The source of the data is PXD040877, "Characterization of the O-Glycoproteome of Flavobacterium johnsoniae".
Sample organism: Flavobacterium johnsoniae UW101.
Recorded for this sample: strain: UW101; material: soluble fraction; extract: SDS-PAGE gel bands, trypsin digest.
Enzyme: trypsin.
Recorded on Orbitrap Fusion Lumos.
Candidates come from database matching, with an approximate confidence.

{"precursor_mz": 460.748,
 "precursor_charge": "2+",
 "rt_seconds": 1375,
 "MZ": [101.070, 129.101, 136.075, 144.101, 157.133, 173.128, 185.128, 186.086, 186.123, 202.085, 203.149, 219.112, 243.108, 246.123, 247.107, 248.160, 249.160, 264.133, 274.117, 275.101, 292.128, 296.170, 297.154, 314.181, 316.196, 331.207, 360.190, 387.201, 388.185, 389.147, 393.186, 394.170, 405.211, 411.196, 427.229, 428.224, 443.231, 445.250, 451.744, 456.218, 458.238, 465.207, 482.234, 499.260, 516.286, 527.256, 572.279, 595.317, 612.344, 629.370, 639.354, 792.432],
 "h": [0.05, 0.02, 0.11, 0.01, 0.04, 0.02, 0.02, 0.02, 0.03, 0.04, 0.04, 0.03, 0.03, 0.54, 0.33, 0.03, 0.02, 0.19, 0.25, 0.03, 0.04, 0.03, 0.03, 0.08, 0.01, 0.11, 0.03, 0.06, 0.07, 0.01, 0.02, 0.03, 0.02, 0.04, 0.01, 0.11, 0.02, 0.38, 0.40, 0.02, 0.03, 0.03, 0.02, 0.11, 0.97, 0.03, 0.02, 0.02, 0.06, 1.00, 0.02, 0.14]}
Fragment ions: 203.149: y1 +R(me2), 331.207: y2 +Q, 445.250: y3 +N, 516.286: y4 +A, 629.370: y5 +L, 792.432: y6 +Y, 292.128: b2 +QY, 405.211: b3 +L, 186.123: y1-NH3, 314.181: y2-NH3, 428.224: y3-NH3, 499.260: y4-NH3, 612.344: y5-NH3, 274.117: b2-H2O, 275.101: b2-NH3, 387.201: b3-H2O, 388.185: b3-NH3, 458.238: b4-H2O, 572.279: b5-H2O, 101.070: a1, 264.133: a2, 451.744: prec-H2O^2, 157.133: int(LA-CO), 185.128: int(LA), 186.086: int(AN), 243.108: int(NQ), 427.229: int(LANQ), 136.075: imm Y
Candidate: QYLANQR(me2) (highly likely, 90%)
Mods: dimethylation on R7; Molecular formula: C40H65N13O12; Theoretical neutral mass: 919.4876 Da; Backbone bonds with an ion: 6 of 6; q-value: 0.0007; Protein: Large ribosomal subunit protein uL4 (rplD, A5FMY0); Species: Flavobacterium johnsoniae; Neutral mass: 919.481 Da; Order not fixed by the main ion series: none